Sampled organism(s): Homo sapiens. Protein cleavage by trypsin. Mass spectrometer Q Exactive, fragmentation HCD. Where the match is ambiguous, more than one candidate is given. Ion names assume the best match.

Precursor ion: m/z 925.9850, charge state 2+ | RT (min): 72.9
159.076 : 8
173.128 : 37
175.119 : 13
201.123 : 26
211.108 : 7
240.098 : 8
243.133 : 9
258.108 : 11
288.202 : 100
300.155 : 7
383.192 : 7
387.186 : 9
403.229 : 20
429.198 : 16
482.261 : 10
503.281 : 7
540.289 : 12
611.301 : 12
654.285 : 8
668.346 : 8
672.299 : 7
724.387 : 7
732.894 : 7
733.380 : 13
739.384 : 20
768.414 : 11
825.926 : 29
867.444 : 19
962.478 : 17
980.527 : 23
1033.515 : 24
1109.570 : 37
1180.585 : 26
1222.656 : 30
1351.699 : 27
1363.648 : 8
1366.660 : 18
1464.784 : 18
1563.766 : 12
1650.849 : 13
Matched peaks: 175.119 (y1+ +R), 288.202 (y2+ +L), 403.229 (y3+ +N[Deamidated]), 540.289 (y4+ +H), 668.346 (y5+ +Q), 739.384 (y6+ +A), 867.444 (y7+ +Q), 980.527 (y8+ +L), 1109.570 (y9+ +E), 1222.656 (y10+ +I), 1351.699 (y11+ +E), 1464.784 (y12+ +L), 732.894 (y12++), 768.414 (y13++ +A), 1650.849 (y14+ +N[Deamidated]), 825.926 (y14++), 201.123 (b2+ +TV), 387.186 (b4+ +N[Deamidated]A), 1563.766 (b14+), 482.261 (b5-H2O+), 611.301 (b6-H2O+), 724.387 (b7-H2O+), 173.128 (a2+), 243.133 (internal LE), 300.155 (internal N[Deamidated]AL), 429.198 (internal N[Deamidated]ALE)
Leading candidate: TVN[Deamidated]ALEIELQAQHN[Deamidated]LR
Posterior probability: 99%
Elemental formula: C79H131N23O28 | Intensity explained: 76% | Precursor neutral mass: 1849.955 Da | Residues the ladder does not order: T1-V2